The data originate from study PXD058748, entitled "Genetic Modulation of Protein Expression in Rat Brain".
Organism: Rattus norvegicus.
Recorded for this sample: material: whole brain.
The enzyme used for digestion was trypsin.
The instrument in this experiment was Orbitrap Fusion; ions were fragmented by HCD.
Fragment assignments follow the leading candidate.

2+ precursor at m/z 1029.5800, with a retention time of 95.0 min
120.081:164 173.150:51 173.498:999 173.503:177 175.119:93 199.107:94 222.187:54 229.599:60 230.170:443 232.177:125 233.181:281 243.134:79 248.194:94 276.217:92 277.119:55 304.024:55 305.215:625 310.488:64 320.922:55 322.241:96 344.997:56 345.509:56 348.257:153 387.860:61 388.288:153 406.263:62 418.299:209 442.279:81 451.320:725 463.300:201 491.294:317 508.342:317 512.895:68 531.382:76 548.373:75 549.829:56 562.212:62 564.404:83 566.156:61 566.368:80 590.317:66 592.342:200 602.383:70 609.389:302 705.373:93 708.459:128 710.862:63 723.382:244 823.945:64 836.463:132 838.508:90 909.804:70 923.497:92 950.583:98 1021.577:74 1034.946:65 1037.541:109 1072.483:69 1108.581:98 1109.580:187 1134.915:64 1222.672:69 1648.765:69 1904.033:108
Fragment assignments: 451.320 is y(1) +K(+304.21), 508.342 is y(2) +G, 609.389 is y(3) +T, 708.459 is y(4) +V, 950.583 is y(6) +LE, 491.294 is b(1) +(+304.21)-W, 592.342 is b(2) +T, 723.382 is b(3) +M, 836.463 is b(4) +L, 923.497 is b(5) +S, 1037.541 is b(6) +N, 1108.581 is b(7) +A, 705.373 is b(3)-H2O, 463.300 is a(1), 305.215 is intact tag
Sequence: (+304.21)-WTMLSNALEVTGK(+304.21)
Confidence in the match: 0.99
Explained intensity: 39%; Backbone bonds with an ion: 11 of 12; Protein: Alpha-1B-glycoprotein (A1bg, Q9EPH1); Neutral mass: 2057.145 Da; Residues whose order the peaks leave open: L8-E9